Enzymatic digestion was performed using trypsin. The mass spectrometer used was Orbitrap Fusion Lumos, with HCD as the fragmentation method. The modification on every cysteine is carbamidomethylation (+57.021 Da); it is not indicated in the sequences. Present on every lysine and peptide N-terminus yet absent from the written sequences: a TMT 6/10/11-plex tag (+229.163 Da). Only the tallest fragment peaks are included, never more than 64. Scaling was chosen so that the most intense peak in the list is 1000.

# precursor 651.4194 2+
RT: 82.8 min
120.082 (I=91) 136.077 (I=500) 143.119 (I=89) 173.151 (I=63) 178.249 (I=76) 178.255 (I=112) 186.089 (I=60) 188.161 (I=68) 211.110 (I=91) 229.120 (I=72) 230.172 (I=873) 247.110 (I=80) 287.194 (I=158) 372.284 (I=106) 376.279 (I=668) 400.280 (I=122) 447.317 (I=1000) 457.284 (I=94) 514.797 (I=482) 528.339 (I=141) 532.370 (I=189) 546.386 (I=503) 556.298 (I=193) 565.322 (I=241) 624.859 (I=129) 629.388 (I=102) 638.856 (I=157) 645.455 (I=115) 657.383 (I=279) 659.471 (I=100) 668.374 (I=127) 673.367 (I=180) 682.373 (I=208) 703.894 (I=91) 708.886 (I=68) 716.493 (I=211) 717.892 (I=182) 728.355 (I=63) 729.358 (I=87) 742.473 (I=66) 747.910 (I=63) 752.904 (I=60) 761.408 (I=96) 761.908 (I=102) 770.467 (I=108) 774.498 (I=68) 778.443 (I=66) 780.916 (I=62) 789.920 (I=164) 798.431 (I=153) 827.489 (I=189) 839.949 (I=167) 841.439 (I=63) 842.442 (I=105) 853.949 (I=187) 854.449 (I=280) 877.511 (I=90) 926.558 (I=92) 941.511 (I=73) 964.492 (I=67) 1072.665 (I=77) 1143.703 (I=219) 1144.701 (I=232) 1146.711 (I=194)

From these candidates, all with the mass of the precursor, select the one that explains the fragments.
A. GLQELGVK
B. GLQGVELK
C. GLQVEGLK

It is A, GLQELGVK. Matched b and y ions: 11 for A, 6 for B and 7 for C.

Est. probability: 99%
Interpreted peaks: cleaved tag (230.172), y1 (376.279), b4 (657.383), y3 (532.370), b6 (827.489), b1 (287.194), b3 (528.339), b2 (400.280), y4 (645.455), b5 (770.467), a2 (372.284), a4 (629.388), b7 (926.558), y5 (774.498), a5 (742.473)